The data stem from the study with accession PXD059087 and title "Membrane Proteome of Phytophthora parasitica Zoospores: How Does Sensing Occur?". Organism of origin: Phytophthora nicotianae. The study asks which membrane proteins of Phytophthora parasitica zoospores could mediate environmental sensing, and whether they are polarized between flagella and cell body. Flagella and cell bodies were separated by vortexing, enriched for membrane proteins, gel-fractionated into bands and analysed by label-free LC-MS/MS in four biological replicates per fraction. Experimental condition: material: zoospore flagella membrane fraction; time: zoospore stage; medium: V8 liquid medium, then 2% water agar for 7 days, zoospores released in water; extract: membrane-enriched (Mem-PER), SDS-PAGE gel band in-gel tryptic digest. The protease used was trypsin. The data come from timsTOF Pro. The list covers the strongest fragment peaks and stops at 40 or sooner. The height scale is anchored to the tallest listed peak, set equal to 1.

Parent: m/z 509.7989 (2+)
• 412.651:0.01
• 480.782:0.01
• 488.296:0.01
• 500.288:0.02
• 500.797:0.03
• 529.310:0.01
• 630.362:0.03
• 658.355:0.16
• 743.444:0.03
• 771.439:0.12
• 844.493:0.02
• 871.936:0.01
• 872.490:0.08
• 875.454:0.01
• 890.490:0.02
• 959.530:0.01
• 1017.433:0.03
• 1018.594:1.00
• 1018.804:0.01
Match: RSTIAELTK - near certain, 98%
Calculated monoisotopic mass: 1017.5819 Da
Matched intensity: 89%
Bond coverage: 4 of 8
Protein: ATP synthase subunit alpha (atp1, A0A222AK68)
Residues: 208-216
Protein's organism: Phytophthora nicotianae
Observed mass: 1017.583 Da
Annotation: b5 529.31, b6 +E 658.36, b7 +L 771.44, b8 +T 872.49, y8-H2O 844.49, a7 743.44, parent-H2O^2+ 500.80, parent 1018.59